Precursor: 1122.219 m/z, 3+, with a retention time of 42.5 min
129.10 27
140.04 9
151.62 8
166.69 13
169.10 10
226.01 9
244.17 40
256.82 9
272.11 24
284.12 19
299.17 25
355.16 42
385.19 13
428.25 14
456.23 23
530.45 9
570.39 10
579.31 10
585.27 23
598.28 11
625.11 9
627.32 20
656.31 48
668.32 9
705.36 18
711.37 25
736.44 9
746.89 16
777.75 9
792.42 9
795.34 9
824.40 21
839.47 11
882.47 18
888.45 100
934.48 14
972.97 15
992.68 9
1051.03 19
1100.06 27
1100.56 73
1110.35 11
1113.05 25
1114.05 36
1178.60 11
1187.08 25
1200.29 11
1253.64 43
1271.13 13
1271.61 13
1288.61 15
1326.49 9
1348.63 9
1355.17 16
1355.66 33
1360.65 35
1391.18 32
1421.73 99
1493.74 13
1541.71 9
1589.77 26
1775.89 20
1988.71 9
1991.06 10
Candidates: {"[+43.0058]-AEPMLAPAPAPAEATGAPGEAPAPAAELGESAPSPK": "90%"}
Modifications: carbamylation on the N-terminus
Calculated monoisotopic mass: 3363.6293 Da
Bonds covered: 11 of 35
Protein match: Myosin-binding protein C, cardiac-type (MYBPC3, Q14896)
Location: 100-135
Measured neutral mass: 3363.635 Da
Order not shown by the fragments: A1-L5, P7-A8, P9-A10, P11-A14, T15-A17, P18-E20, P22-A23, P24-A32, P33-S34, P35-K36
Fragment ions: y2 at 244.17, y4 at 428.25, y13 at 1253.64, y13++ at 627.32, y15 at 1421.73, y15++ at 711.37, y16++ at 746.89, y19 at 1775.89, y19++ at 888.45, y26++ at 1187.08, y28++ at 1271.13, y30++ at 1355.17, b5 at 585.27, b6 at 656.31, b8 at 824.40, b14 at 1360.65, b17 at 1589.77, y1-H2O at 129.10, b13-H2O at 1271.61, internal AP at 169.10, internal PGE at 284.12, internal APGE at 355.16, y30++ iso1 at 1355.66

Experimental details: Organism of origin: Homo sapiens. Recorded for this sample: clinical group: histologically normal; time: adult; material: heart; extract: SDS-PAGE gel protein fractionation; method: gel fractionation, LTQ Orbitrap Velos; fraction: 13. Digested with trypsin. Frag. method: HCD.